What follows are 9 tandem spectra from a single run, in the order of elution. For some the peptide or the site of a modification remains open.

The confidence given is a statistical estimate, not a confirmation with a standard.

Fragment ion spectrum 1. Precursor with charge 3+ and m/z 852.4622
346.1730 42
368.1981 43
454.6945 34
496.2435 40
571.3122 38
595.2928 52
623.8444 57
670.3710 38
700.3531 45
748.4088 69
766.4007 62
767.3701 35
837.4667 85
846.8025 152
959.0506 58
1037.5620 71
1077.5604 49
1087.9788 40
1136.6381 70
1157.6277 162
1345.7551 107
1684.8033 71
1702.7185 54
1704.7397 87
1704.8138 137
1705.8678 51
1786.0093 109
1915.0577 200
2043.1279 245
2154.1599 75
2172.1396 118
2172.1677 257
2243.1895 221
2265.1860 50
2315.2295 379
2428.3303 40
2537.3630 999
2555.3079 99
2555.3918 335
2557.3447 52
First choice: QIAAEQELDLVVISDKAEPFIAR
Probability correct: 90%
Other possibilities: none in contention
PTMs: none
Formula: C114H187N29O37
Fragment annotation:
ion	m/z
b(5)-NH3	496.2435
y(11) 2+	623.8444
y(20) 3+	748.4088
precursor-NH3 3+	846.8025
y(19)-H2O 2+	1077.5604
y(21) 2+	1157.6277
y(12)	1345.7551
y(16)	1786.0093
y(17)	1915.0577
y(18)	2043.1279
y(19)-H2O	2154.1599
y(19)	2172.1677
y(20)	2243.1895
precursor	2555.3918

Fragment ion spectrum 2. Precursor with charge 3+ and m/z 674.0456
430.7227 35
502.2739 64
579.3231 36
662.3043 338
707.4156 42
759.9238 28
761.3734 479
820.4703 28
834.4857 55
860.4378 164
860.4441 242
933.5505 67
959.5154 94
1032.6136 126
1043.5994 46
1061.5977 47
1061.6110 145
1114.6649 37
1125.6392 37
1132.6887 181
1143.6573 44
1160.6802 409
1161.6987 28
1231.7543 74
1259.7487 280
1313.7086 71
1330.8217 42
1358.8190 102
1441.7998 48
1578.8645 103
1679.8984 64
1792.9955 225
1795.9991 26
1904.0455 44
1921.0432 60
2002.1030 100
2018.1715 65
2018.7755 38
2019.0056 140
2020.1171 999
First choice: VQLTHKPSGLVVVC[+57.0215]QQAR
Probability correct: 99%
Other possibilities: none in contention
PTMs: carbamidomethylation on C14
Formula: C87H150N28O25S
Fragment annotation:
ion	m/z
y(7) 2+	430.7227
y(4)	502.2739
b(5)	579.3231
y(5)	662.3043
b(6)	707.4156
b(14) 2+	759.9238
y(6)	761.3734
y(7)	860.4378
y(8)	959.5154
b(10)-H2O	1043.5994
b(10)	1061.6110
a(11)	1132.6887
b(11)-NH3	1143.6573
b(11)	1160.6802
a(12)	1231.7543
b(12)	1259.7487
y(12)	1313.7086
a(13)	1330.8217
b(13)	1358.8190
y(13)	1441.7998
y(14)	1578.8645
y(15)	1679.8984
y(16)	1792.9955
y(17)-NH3	1904.0455
y(17)	1921.0432
precursor	2020.1171

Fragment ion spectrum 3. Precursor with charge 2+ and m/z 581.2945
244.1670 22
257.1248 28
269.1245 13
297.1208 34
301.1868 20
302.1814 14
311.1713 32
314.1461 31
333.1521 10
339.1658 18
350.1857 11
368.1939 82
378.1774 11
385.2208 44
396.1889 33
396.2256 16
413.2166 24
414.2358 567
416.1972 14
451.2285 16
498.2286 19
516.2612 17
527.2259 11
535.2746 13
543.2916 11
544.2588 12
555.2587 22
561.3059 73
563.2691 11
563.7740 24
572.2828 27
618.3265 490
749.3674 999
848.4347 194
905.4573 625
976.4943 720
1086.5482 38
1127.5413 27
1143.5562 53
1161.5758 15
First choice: LNMNLYEHK
Probability correct: 35%
Other possibilities: none in contention
Fragment annotation:
ion	m/z
y(3)-NH3	396.1889
y(3)	413.2166
precursor-H2O 2+	572.2828
b(6)	749.3674
precursor	1161.5758

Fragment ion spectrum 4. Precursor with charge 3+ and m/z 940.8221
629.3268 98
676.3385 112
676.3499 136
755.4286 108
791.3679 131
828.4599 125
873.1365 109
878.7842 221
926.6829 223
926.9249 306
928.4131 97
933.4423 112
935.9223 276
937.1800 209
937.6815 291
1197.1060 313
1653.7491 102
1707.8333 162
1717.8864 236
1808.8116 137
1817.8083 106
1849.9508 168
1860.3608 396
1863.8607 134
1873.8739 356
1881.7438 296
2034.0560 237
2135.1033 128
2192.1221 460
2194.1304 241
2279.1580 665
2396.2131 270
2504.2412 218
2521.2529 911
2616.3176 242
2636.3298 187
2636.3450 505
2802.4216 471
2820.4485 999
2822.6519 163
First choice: SVLQNSGTALMSTGIASGENKAEEAVKK
Probability correct: 90%
Other possibilities: none in contention
PTMs: none
Formula: C117H202N34O44S
Fragment annotation:
ion	m/z
b(6)	629.3268
y(26) 3+	878.7842
y(24) 2+	1197.1060
y(18)	1849.9508
y(20)	2034.0560
y(21)	2135.1033
y(22)	2192.1221
y(23)	2279.1580
y(25)-NH3	2504.2412
y(25)	2521.2529
y(26)-H2O	2616.3176
precursor	2820.4485

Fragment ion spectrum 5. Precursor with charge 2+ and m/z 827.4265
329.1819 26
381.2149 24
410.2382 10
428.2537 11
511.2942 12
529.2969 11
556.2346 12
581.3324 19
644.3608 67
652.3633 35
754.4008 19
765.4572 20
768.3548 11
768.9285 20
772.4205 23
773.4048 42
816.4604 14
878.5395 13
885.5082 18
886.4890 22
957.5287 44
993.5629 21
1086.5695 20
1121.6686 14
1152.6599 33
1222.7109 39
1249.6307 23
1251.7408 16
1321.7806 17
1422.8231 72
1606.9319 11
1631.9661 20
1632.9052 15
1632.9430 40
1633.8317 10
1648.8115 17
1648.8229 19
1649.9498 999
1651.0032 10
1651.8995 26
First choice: LGYAYEALEPTIDAK
Probability correct: 90%
Other possibilities: none in contention
PTMs: none
Formula: C76H116N16O25
Fragment annotation:
ion	m/z
y(4)-H2O	428.2537
y(5)-H2O	529.2969
y(6)	644.3608
b(7)	768.3548
y(7)	773.4048
y(8)	886.4890
y(9)	957.5287
y(10)	1086.5695
y(11)	1249.6307

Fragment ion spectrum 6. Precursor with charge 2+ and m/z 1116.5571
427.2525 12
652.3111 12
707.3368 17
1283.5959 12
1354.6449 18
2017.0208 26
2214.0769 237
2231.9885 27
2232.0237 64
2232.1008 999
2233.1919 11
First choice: QSHGLELIASENFVSENVMK
Probability correct: 90%
Other possibilities: none in contention
PTMs: none
Formula: C96H154N26O33S
Fragment annotation:
ion	m/z
b(6)	652.3111
y(6)	707.3368
y(11)	1283.5959
y(12)	1354.6449
y(18)	2017.0208
precursor	2232.1008

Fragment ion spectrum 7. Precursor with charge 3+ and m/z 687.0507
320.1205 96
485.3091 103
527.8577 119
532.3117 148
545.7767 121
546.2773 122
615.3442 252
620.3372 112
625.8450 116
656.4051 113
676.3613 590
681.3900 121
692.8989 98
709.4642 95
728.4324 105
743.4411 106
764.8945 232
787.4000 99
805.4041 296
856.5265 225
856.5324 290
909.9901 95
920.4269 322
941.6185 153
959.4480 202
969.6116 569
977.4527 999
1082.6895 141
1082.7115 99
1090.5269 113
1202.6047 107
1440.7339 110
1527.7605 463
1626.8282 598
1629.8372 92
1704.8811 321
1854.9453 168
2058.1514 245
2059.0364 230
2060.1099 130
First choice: IKLPSLGFLIGDEGSGSAIGK
Probability correct: 90%
Other possibilities: none in contention
PTMs: none
Formula: C93H155N23O29
Fragment annotation:
ion	m/z
b(9) 2+	485.3091
y(6)	532.3117
y(12) 2+	545.7767
y(12) 2+ 13C	546.2773
y(8)	676.3613
b(7)	709.4642
y(9)-H2O	787.4000
y(9)	805.4041
b(8)	856.5265
y(10)	920.4269
a(9)	941.6185
y(11)-H2O	959.4480
b(9)	969.6116
y(11)	977.4527
b(10)	1082.6895
y(12)	1090.5269
y(18)	1704.8811

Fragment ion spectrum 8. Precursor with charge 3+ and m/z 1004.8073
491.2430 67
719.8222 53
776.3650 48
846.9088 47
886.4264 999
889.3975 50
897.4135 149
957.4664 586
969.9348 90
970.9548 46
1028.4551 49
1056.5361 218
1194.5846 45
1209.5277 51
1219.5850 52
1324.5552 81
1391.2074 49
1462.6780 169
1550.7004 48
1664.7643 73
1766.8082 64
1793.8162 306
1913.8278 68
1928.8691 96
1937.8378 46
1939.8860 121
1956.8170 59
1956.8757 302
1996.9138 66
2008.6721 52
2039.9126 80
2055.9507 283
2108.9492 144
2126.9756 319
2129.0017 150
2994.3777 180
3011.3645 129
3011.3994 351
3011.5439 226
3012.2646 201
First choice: DYTEDEQKISDILNEYVAPAVENDGGK
Probability correct: 90%
Other possibilities: none in contention
PTMs: none
Formula: C129H198N32O51
Fragment annotation:
ion	m/z
y(9)	886.4264
b(15) 2+	897.4135
y(10)	957.4664
b(16)-H2O 2+	969.9348
y(11)	1056.5361
b(10)	1209.5277
y(12)	1219.5850
b(11)	1324.5552
y(14)	1462.6780
b(13)	1550.7004
b(14)	1664.7643
b(15)	1793.8162
a(16)	1928.8691
b(16)	1956.8757
b(17)	2055.9507
b(18)-H2O	2108.9492
b(18)	2126.9756

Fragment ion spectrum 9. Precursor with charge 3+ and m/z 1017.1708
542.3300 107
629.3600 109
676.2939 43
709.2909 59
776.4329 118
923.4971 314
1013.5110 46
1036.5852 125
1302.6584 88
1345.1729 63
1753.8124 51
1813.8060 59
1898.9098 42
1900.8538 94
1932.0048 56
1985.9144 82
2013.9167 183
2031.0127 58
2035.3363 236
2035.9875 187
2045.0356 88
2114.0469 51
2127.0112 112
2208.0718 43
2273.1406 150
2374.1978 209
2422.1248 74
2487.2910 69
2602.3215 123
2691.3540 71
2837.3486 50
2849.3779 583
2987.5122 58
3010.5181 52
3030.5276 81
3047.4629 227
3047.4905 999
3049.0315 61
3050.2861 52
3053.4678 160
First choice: TVC[+57.0215]SDLTDINIKDYDM[+15.9949]LIFFSPQGIK
Probability correct: 99%
Other possibilities: none in contention
PTMs: carbamidomethylation on C3 and oxidation on M16
Formula: C136H213N31O44S2
Fragment annotation:
ion	m/z
y(5)	542.3300
y(6)	629.3600
b(6)	676.2939
y(7)	776.4329
y(8)	923.4971
y(9)	1036.5852
y(23) 2+	1345.1729
b(15)	1753.8124
b(16)	1900.8538
a(17)	1985.9144
b(17)	2013.9167
y(17)	2045.0356
b(18)	2127.0112
y(19)	2273.1406
y(20)	2374.1978
y(21)	2487.2910
y(22)	2602.3215
y(24)	2849.3779

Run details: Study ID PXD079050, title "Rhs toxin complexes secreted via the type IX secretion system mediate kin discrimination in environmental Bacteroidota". Species of origin: Chryseobacterium nematophagum. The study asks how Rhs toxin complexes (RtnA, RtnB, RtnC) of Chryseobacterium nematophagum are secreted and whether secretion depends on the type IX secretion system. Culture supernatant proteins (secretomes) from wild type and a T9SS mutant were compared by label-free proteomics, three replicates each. The sample: material: culture supernatant (secreted proteins); time: overnight culture; extract: TCA precipitation. Peptides were generated by digestion with trypsin. These spectra were measured on timsTOF HT.